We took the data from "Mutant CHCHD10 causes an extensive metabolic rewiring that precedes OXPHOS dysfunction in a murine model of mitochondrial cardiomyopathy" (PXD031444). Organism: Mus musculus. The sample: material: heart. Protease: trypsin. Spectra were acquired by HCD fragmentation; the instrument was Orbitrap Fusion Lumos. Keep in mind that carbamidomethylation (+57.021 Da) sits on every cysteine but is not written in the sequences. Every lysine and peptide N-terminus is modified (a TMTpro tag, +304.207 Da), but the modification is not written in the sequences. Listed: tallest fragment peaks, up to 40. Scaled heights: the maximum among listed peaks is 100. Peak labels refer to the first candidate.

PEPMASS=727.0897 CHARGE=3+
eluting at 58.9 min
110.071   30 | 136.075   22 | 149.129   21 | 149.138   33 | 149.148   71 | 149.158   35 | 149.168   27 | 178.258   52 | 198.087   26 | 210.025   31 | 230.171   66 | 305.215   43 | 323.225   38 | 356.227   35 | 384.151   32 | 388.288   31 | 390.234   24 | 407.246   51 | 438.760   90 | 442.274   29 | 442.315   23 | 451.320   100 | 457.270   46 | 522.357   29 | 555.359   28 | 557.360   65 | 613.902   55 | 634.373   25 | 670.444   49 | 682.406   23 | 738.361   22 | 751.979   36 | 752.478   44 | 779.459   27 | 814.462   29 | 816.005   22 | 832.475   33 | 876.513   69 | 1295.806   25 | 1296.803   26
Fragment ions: 451.32 -> y1; 682.41 -> y4; 779.46 -> y5; 390.23 -> y5++; 876.51 -> y6; 438.76 -> y6++; 634.37 -> b3; 832.48 -> b5; 814.46 -> b5-H2O; 305.22 -> intact tag
Candidate: LESPTVSTLAPPSSGK (confidence 90%)
Molecular formula: C84[13C]14H165N19[15N]4O31
Calculated monoisotopic mass: 2178.2393 Da
Mass error: +3.7 ppm
Share of listed intensity explained: 30%
Bonds covered: 6 of 15
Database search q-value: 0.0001
Source protein: Pyrroline-5-carboxylate reductase 2 (Pycr2, Q922Q4)
Organism: Mus musculus
Precursor neutral mass: 2178.247 Da